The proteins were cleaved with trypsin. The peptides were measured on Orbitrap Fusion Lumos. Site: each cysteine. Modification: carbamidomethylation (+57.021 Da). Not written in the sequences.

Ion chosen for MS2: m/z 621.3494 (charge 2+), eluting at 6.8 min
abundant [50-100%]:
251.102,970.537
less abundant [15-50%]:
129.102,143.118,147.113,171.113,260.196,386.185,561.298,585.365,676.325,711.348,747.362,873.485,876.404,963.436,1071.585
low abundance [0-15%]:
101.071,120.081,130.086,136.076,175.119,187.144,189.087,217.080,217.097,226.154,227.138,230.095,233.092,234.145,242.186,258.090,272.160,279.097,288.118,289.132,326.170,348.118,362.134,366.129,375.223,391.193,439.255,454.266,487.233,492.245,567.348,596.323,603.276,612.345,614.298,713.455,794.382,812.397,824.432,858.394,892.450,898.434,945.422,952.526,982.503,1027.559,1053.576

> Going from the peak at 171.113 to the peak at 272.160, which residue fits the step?
A difference of 101.047 is observed; it matches threonine (T), residue mass 101.048.

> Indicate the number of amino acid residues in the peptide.
Peptide length = 11 residues.

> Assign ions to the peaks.
147.11 is y1 +K; 260.20 is y2 +I; 375.22 is y3 +D; 585.37 is y5 +PI; 713.46 is y6 +K; 873.49 is y7 +C; 970.54 is y8 +P; 1071.59 is y9 +T; 171.11 is b2 +GI; 272.16 is b3 +T; 982.50 is b9; 129.10 is y1-H2O; 130.09 is y1-NH3; 242.19 is y2-H2O; 567.35 is y5-H2O; 952.53 is y8-H2O; 1053.58 is y9-H2O; 143.12 is a2; 612.35 is precursor-H2O²⁺; 226.15 is int(KP); 230.10 is int(PC-CO); 258.09 is int(PC); 289.13 is int(CK); 326.17 is int(PID); 386.19 is int(PCK); 439.26 is int(PIDI); 454.27 is int(KPID); 487.23 is int(TPCK); 596.32 is int(PCKPI); 711.35 is int(PCKPID)

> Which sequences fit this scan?
GITPCKPIDIK
ID confidence: high, 99%

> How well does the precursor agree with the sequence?
Theoretical m/z = 621.3497, thus error = -0.6 ppm.